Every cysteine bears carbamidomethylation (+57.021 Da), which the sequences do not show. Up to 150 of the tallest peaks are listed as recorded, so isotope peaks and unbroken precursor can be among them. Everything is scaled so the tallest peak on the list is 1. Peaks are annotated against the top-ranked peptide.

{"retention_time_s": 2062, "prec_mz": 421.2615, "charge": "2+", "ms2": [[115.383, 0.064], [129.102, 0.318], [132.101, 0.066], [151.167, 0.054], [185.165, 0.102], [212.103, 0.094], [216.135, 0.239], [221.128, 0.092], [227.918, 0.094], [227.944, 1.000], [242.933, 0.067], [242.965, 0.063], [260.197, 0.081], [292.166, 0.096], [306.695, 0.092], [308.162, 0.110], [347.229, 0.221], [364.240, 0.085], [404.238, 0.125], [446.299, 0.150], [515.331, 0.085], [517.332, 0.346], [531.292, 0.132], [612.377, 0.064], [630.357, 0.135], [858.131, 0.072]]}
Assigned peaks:
mz,ion
132.101,y(1) +I
260.197,y(2) +K
347.229,y(3) +S
446.299,y(4) +V
517.332,y(5) +A
364.240,y(7)++ +PL
212.103,b(2) +NP
308.162,b(3)-NH3
Rank 1: NPLAVSKI - 99%
Modified residues: none; Theoretical neutral mass: 840.5069 Da; Matched intensity: 28%; Bond coverage: 7 of 7; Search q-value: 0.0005; Observed mass: 840.508 Da; Order not fixed by the main ion series: none

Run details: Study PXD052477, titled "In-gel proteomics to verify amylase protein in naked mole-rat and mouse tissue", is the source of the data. Species in the dataset: Mus musculus and Heterocephalus glaber. Sample conditions: extract: in-gel tryptic digest. Protease: trypsin. Spectra were acquired by HCD fragmentation; the instrument was Orbitrap Exploris 480.